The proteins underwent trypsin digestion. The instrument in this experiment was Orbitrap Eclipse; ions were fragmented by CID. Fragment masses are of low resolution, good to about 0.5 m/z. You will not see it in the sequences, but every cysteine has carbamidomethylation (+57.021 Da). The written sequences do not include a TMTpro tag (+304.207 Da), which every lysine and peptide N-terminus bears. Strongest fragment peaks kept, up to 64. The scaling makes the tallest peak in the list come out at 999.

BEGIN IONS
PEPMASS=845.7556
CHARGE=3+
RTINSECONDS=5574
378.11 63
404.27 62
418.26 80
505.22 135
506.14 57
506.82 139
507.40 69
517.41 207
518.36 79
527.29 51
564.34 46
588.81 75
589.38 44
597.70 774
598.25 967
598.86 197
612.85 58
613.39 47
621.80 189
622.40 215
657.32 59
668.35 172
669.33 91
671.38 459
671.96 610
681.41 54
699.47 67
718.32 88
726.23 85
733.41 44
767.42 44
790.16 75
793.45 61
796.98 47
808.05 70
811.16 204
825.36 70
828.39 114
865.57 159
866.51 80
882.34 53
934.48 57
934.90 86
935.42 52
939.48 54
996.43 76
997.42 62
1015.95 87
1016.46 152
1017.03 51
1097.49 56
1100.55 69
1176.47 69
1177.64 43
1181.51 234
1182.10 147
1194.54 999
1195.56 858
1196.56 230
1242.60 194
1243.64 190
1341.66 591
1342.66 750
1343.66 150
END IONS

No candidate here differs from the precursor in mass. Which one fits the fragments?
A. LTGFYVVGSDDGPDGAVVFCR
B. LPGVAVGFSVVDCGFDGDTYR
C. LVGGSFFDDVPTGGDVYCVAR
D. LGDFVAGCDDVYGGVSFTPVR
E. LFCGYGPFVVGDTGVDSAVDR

C (LVGGSFFDDVPTGGDVYCVAR).

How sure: 0.99
Fragment annotation:
418.26: b1
505.22: y4
506.14: y4 13C
506.82: b7²⁺
517.41: b2
518.36: b2 13C
588.81: y11-H2O²⁺
598.25: y11²⁺
613.39: b4-H2O
621.80: b9²⁺
668.35: y5
669.33: y5 13C
671.38: b10²⁺
718.32: b5
767.42: y6
865.57: b6
866.51: b6 13C
882.34: y7
934.90: b16²⁺
939.48: y8
996.43: y9
1016.46: b17²⁺
1097.49: y10
1181.51: b20²⁺
1194.54: y11
1195.56: y11 13C
1242.60: b9
1243.64: b9 13C
1341.66: b10